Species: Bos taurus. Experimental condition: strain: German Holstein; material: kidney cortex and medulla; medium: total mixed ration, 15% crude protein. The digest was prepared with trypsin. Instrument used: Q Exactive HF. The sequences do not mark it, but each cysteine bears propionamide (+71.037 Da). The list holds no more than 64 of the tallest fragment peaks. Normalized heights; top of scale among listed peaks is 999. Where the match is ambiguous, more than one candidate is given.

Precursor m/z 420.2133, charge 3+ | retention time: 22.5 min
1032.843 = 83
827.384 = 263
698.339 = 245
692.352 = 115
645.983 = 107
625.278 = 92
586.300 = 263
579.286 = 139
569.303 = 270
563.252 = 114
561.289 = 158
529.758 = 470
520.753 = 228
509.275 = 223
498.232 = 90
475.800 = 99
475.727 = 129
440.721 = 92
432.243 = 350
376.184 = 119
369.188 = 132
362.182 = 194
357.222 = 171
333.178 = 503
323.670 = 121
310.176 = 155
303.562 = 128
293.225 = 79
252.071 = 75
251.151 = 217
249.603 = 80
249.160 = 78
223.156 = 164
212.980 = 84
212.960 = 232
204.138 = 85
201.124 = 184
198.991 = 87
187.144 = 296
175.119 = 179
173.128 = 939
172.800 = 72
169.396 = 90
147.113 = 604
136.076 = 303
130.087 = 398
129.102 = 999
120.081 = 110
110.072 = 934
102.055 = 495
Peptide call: SLRPDEEVGEK (99%)
Modified residues: none; Calculated mass: 1257.6201 Da; Mass error: -1.6 ppm; Matched intensity: 57%; Cleavages seen: 8 of 10; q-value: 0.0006; Protein match: Solute carrier family 22 member 2 (SLC22A2, E1BHW6); Residues: 314-324; Organism: Bos taurus; Observed mass: 1257.618 Da; Peptide ends: one end was not made by the enzyme; Order not shown by the fragments: P4-D5, G9-E10
Fragment annotation:
102.055 → E immonium
129.102 → y1-H2O
130.087 → y1-NH3
147.113 → y1
173.128 → a2
201.124 → b2
333.178 → y3
357.222 → b3
369.188 → internal-RPD
432.243 → y4
498.232 → internal-RPDE
520.753 → y9-H2O 2+
529.758 → y9 2+
561.289 → y5
569.303 → b5
586.300 → y10 2+
698.339 → b6
827.384 → b7